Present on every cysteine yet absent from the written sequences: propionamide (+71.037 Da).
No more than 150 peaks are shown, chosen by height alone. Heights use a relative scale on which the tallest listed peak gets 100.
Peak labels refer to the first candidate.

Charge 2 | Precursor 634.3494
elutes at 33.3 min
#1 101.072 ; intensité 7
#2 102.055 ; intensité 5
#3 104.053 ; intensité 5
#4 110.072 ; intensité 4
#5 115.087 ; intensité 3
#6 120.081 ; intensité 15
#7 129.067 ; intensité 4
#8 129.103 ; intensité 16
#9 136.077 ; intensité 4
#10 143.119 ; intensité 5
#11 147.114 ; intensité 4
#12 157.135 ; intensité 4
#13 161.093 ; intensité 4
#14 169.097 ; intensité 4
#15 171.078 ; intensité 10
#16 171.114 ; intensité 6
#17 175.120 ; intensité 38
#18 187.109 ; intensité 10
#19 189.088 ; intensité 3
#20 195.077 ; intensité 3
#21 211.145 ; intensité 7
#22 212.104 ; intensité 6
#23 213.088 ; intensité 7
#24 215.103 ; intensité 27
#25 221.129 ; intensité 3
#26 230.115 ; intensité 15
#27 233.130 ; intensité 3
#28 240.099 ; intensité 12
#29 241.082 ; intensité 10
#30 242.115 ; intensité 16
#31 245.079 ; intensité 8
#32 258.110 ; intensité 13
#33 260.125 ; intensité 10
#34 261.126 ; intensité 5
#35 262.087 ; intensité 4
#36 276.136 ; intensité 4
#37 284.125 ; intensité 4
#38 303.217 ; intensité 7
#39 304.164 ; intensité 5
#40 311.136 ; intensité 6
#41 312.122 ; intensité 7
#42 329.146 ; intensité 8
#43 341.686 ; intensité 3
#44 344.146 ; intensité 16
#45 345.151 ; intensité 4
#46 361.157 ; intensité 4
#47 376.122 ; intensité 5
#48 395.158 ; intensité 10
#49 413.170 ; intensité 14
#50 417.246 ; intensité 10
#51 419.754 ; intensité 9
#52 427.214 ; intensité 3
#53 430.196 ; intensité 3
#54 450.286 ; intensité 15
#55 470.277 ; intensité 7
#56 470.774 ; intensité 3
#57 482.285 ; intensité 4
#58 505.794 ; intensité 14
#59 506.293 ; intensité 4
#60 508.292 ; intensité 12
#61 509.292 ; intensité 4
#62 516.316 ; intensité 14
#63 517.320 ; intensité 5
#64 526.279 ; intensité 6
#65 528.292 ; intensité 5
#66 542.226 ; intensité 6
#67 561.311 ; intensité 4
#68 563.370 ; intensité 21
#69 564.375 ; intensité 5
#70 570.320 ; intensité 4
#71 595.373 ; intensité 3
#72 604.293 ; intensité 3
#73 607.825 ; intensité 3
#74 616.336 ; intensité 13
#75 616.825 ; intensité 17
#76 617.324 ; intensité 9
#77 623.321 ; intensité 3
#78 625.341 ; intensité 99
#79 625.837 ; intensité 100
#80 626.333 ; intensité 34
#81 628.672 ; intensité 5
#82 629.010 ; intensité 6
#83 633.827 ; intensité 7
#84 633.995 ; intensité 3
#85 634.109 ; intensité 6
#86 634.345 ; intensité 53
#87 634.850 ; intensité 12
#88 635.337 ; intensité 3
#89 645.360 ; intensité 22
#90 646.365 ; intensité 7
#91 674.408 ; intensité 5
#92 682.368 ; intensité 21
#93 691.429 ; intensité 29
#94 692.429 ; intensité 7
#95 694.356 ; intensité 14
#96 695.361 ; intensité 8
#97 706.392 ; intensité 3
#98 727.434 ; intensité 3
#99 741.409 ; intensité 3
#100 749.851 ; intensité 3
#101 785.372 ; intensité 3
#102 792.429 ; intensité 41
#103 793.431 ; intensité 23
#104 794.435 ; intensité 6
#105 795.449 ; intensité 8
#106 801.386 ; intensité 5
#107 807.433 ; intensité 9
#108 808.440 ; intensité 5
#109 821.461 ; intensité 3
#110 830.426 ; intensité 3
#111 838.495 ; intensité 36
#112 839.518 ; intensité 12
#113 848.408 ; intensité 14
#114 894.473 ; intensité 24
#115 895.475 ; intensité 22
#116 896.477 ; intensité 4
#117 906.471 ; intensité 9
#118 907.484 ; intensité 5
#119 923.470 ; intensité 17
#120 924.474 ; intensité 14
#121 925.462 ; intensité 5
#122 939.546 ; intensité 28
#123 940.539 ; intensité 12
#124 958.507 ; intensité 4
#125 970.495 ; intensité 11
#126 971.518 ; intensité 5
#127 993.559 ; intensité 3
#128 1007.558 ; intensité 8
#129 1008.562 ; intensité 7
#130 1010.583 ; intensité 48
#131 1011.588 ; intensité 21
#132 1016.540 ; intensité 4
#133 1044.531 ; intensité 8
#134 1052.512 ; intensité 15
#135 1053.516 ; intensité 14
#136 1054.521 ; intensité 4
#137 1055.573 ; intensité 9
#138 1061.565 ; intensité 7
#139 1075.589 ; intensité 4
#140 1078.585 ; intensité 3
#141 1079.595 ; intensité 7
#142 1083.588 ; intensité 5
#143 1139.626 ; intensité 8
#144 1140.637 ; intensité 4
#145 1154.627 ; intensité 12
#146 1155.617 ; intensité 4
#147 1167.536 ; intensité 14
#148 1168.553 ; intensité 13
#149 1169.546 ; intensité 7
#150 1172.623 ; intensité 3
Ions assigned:
- y1 +R, 175.12
- y2 +K, 303.22
- y3 +F, 450.29
- y4 +L, 563.37
- y5 +Q, 691.43
- y6 +F, 838.50
- y6(2+), 419.75
- y7 +T, 939.55
- y7(2+), 470.28
- y8 +A, 1010.58
- y8(2+), 505.79
- y9 +E, 1139.63
- y9(2+), 570.32
- b2 +QE, 258.11
- b3 +A, 329.15
- b4 +T, 430.20
- y5-NH3, 674.41
- y8-NH3, 993.56
- y9-H2O(2+), 561.31
- b2-H2O, 240.10
- b2-NH3, 241.08
- b3-H2O, 311.14
- b3-NH3, 312.12
- b4-NH3, 413.17
- b7-NH3, 801.39
- a1, 101.07
- a2, 230.12
- precursor-H2O(2+), 625.34
- precursor-NH3(2+), 625.84
- precursor(2+), 634.35
- int(FQ), 276.14
- int(QLFK), 517.32
- E immonium, 102.06
- F immonium, 120.08
- y7(2+) iso1, 470.77
- y8(2+) iso1, 506.29
- y4 iso1, 564.38
- precursor(2+) iso1, 634.85
- y5 iso1, 692.43
- y8 iso1, 1011.59
- y9 iso1, 1140.64
Top candidate: QEATFQLFKR (confidence 0.99)
Chemical formula: C58H90N16O16; Intensity explained: 44%; Cleavages seen: 9 of 9; From protein: ATP phosphoribosyltransferase (hisG, A0A6N7ITV0); Measured neutral mass: 1266.684 Da; Order not fixed by the main ion series: none

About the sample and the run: The sample was taken from Desulfofundulus sp. TPOSR. Experimental condition: strain: TPOSR (DSM 110707); genome: GCF_011393055.1; material: cells; treatment: lactate (20 mM) as electron donor; time: mid-exponential phase. Protease for the digest: trypsin. Which instrument and fragmentation? Orbitrap Exploris 480 and HCD.